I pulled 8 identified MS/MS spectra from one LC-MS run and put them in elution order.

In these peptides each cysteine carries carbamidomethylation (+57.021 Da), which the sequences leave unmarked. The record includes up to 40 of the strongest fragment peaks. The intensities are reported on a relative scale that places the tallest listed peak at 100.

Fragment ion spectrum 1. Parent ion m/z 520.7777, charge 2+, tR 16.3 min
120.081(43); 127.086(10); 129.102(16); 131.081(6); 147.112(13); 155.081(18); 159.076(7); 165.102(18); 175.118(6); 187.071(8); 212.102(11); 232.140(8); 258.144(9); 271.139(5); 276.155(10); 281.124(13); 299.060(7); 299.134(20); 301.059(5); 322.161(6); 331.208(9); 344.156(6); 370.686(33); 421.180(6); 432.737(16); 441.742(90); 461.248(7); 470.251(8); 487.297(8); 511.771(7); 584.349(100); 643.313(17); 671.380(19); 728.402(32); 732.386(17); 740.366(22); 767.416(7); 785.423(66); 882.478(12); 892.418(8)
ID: TGPGGSPGVVGR
Certainty: 0.99
Theoretical neutral mass: 1039.5411 Da
Error: -0.2 ppm
Intensity explained: 64%
Order taken from the database: G8-V9
What each peak is: 175.118 y1, 232.140 y2, 331.208 y3, 487.297 y5, 584.349 y6, 671.380 y7, 728.402 y8, 785.423 y9, 882.478 y10, 441.742 y10^2, 470.251 y11^2, 159.076 b2, 767.416 y9-H2O, 432.737 y10-H2O^2, 461.248 y11-H2O^2, 131.081 a2, 511.771 precursor-H2O^2, 127.086 internal GP-CO, 155.081 internal GP, 212.102 internal GPG, 299.134 internal PGGS

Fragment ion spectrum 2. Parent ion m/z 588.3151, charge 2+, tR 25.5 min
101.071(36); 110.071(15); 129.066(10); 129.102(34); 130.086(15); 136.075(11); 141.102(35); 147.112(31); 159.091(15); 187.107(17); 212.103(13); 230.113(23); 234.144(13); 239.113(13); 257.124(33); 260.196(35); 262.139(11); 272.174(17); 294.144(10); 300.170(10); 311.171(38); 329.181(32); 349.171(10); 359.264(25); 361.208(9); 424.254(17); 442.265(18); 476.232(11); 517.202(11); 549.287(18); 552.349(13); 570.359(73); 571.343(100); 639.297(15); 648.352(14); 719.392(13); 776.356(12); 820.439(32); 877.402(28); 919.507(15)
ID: AGQVTAVSLDSK
Certainty: 0.99
Theoretical neutral mass: 1174.6194 Da
Error: -3.2 ppm
Intensity explained: 40%
Order taken from the database: A1-G2, S8-L9
What each peak is: 147.112 y1, 234.144 y2, 349.171 y3, 549.287 y5, 648.352 y6, 719.392 y7, 820.439 y8, 919.507 y9, 129.066 b2, 257.124 b3, 129.102 y1-H2O, 130.086 y1-NH3, 239.113 b3-H2O, 101.071 a2, 311.171 internal QVT-H2O, 329.181 internal QVT
Probably co-isolated: IWTHYDVDK (2+), giving 262.139 y2, 300.170 b2, 361.208 y3, 476.232 y4, 639.297 y5, 776.356 y6, 877.402 y7

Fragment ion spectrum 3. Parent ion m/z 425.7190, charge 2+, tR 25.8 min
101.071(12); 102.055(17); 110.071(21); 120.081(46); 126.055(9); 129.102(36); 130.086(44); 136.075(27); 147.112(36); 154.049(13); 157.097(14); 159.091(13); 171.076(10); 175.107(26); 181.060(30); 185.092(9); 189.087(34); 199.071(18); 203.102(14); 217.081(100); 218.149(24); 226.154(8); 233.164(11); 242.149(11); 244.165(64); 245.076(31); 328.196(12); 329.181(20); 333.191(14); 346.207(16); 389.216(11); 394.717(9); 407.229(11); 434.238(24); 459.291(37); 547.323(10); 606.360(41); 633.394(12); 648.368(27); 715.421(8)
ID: DEFLQAK
Certainty: 0.99
Theoretical neutral mass: 849.4232 Da
Error: +0.3 ppm
Intensity explained: 53%
Order taken from the database: D1-E2
What each peak is: 147.112 y1, 218.149 y2, 346.207 y3, 459.291 y4, 606.360 y5, 245.076 b2, 129.102 y1-H2O, 130.086 y1-NH3, 328.196 y3-H2O, 329.181 y3-NH3, 217.081 a2, 242.149 internal LQ, 389.216 internal FLQ, 101.071 imm(Q), 102.055 imm(E), 120.081 imm(F)

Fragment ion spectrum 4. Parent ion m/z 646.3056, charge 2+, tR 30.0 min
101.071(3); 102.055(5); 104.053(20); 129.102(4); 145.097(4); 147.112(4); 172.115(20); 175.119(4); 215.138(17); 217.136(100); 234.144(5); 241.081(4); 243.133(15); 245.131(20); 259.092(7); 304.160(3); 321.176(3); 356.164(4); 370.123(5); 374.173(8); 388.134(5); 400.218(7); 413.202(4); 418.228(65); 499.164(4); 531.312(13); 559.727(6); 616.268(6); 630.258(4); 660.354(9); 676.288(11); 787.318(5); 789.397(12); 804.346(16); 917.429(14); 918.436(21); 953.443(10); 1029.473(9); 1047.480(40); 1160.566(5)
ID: MIEEEELPSSK
Certainty: 0.99
Theoretical neutral mass: 1290.6013 Da
Error: -3.6 ppm
Intensity explained: 78%
Order taken from the database: none
What each peak is: 147.112 y1, 234.144 y2, 321.176 y3, 418.228 y4, 531.312 y5, 660.354 y6, 789.397 y7, 918.436 y8, 1047.480 y9, 1160.566 y10, 245.131 b2, 374.173 b3, 129.102 y1-H2O, 400.218 y4-H2O, 1029.473 y9-H2O, 356.164 b3-H2O, 217.136 a2, 215.138 internal IE-CO, 241.081 internal EE-H2O, 243.133 internal IE, 259.092 internal EE, 370.123 internal EEE-H2O, 388.134 internal EEE, 102.055 imm(E), 104.053 imm(M)

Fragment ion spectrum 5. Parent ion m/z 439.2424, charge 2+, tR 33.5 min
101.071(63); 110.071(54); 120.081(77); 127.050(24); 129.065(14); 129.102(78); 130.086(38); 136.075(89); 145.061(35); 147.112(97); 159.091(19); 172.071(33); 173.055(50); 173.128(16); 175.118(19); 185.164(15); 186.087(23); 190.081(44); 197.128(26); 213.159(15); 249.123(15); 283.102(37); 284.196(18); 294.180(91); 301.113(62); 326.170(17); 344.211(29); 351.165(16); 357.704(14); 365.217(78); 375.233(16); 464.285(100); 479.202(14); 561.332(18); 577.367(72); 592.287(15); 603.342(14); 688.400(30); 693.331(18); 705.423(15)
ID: DGQIVAFK
Certainty: 0.99
Theoretical neutral mass: 876.4705 Da
Error: -0.3 ppm
Intensity explained: 66%
Order taken from the database: D1-G2
What each peak is: 147.112 y1, 294.180 y2, 365.217 y3, 464.285 y4, 577.367 y5, 705.423 y6, 173.055 b2, 301.113 b3, 129.102 y1-H2O, 130.086 y1-NH3, 688.400 y6-NH3, 283.102 b3-H2O, 145.061 a2, 185.164 internal IV-CO, 186.087 internal GQ, 213.159 internal IV, 284.196 internal IVA, 101.071 imm(Q), 120.081 imm(F)

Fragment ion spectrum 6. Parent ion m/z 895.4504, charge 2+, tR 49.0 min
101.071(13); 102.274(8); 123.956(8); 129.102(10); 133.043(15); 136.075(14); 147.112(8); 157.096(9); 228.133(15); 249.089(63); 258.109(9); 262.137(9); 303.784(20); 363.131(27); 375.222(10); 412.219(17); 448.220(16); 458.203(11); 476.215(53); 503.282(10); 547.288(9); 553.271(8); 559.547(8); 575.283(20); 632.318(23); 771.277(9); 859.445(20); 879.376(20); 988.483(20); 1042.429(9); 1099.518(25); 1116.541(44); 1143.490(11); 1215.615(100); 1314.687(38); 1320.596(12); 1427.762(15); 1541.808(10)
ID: M(ox)TNLVVQENIEQLDK
Certainty: 0.99
Theoretical neutral mass: 1788.8928 Da
Error: -3.6 ppm
Intensity explained: 80%
Order taken from the database: M1-T2, N9-I10
What each peak is: 147.112 y1, 262.137 y2, 375.222 y3, 503.282 y4, 632.318 y5, 859.445 y7, 988.483 y8, 1116.541 y9, 1215.615 y10, 1314.687 y11, 1427.762 y12, 1541.808 y13, 249.089 b2, 363.131 b3, 476.215 b4, 575.283 b5, 129.102 y1-H2O, 1099.518 y9-NH3, 412.219 b4-CH4SO, 458.203 b4-H2O, 448.220 a4, 547.288 a5, 228.133 internal NL, 258.109 internal QE, 101.071 imm(Q)

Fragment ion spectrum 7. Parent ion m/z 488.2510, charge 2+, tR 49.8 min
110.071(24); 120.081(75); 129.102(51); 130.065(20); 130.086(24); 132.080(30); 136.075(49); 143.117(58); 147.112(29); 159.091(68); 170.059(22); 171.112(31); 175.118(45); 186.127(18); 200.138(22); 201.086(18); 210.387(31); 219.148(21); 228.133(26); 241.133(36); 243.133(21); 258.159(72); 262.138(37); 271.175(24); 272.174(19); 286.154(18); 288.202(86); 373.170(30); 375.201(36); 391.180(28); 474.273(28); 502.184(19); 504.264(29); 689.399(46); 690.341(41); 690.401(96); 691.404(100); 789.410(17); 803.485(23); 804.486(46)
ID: WVWIEDK
Certainty: 0.99
Theoretical neutral mass: 974.4862 Da
Error: +1.3 ppm
Intensity explained: 29%
Order taken from the database: none
What each peak is: 147.112 y1, 262.138 y2, 391.180 y3, 504.264 y4, 690.341 y5, 789.410 y6, 286.154 b2, 129.102 y1-H2O, 130.086 y1-NH3, 373.170 y3-H2O, 258.159 a2, 159.091 imm(W)

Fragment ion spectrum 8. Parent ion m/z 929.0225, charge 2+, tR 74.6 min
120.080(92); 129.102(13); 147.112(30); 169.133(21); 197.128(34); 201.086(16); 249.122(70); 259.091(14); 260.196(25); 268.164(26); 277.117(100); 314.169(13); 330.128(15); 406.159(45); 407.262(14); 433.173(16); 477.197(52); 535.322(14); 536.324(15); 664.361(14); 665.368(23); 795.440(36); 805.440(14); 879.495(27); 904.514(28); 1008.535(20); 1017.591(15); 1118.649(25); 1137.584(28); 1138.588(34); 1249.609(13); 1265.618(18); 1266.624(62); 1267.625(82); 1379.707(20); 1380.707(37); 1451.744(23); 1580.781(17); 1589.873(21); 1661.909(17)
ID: VPAPSSSLTIVSMDVLLK
Certainty: 0.99
Theoretical neutral mass: 1856.0329 Da
Error: -1.3 ppm
Intensity explained: 28%
Order taken from the database: P4-L8, S12-L16
What each peak is: 147.112 y1, 260.196 y2, 805.440 y7, 904.514 y8, 1017.591 y9, 1118.649 y10, 1589.873 y15, 795.440 y15^2, 879.495 y17^2, 197.128 b2, 268.164 b3, 129.102 y1-H2O, 169.133 a2, 433.173 internal VSMD
Probably co-isolated: FEEAIEEETLEQFLK (2+), giving 277.117 b2, 406.159 b3, 407.262 y3, 477.197 b4, 535.322 y4, 664.361 y5, 1265.618 y10

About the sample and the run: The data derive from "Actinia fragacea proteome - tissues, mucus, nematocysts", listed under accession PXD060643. Organism of origin: Actinia fragacea. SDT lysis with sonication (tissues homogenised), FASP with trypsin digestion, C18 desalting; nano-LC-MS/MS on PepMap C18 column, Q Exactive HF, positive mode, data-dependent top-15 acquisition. Digested with trypsin. Spectra were acquired by HCD fragmentation; the instrument was Q Exactive HF.